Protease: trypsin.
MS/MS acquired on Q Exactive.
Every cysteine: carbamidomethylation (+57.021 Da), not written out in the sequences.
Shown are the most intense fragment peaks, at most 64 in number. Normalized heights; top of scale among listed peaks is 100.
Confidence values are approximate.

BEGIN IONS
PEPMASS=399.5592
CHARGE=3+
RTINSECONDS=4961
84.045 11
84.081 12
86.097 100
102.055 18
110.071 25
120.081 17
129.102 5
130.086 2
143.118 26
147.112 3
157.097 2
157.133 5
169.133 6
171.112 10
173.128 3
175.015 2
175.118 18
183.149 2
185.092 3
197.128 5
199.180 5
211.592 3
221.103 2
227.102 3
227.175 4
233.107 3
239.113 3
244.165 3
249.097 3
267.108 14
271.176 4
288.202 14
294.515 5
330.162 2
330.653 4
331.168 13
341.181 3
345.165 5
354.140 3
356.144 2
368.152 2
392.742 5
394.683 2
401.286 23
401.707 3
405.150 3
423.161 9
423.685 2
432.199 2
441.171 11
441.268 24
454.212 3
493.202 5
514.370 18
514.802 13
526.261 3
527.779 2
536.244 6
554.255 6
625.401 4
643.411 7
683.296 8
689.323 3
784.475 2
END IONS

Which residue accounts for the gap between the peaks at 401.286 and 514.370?
With a residue mass of 113.084, leucine or isoleucine (L/I) matches the gap of 113.084.

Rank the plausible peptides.
HESSLEILLR
Match confidence: 0.99

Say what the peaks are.
175.118 is y1; 288.202 is y2; 401.286 is y3; 514.370 is y4; 643.411 is y5; 267.108 is b2; 354.140 is b3; 441.171 is b4; 554.255 is b5; 683.296 is b6; 271.176 is y2-NH3; 625.401 is y5-H2O; 249.097 is b2-H2O; 423.161 is b4-H2O; 536.244 is b5-H2O; 239.113 is a2; 526.261 is a5; 199.180 is int. IL-CO; 227.175 is int. IL; 330.162 is int. SLE; 84.045 is E-H2O immonium; 86.097 is L/I immonium; 102.055 is E immonium; 110.071 is H immonium

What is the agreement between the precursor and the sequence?
m/z (calc) = 399.5593; error = -0.3 ppm.

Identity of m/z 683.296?
m/z 683.296: b6, the first 6 residues (HESSLE), charge 1+.

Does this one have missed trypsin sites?
No.

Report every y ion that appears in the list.
y1, y2, y3, y4 and y5.